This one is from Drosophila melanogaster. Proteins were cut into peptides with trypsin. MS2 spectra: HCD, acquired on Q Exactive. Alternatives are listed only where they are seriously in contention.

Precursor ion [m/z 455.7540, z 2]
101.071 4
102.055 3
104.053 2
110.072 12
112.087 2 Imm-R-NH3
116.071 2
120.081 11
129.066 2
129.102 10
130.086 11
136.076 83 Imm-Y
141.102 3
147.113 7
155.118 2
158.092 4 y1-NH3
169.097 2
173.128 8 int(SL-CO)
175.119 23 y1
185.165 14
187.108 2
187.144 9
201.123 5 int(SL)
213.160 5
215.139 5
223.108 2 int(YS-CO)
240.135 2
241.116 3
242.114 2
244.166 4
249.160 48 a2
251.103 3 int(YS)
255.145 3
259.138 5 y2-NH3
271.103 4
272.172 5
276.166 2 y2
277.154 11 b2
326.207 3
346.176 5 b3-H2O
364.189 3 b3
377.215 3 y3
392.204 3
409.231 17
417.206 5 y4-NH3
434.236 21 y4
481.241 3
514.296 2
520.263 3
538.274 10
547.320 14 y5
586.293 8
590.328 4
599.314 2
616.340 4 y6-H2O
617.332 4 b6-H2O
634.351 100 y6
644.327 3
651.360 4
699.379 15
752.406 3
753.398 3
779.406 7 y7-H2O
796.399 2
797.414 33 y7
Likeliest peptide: IYSLGTTR (near certain, 99%)
Elemental formula: C40H67N11O13
Monoisotopic mass: 909.4920 Da
Share of listed intensity explained: 65%
Backbone bonds with an ion: 7 of 7
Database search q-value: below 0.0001
Order not shown by the fragments: none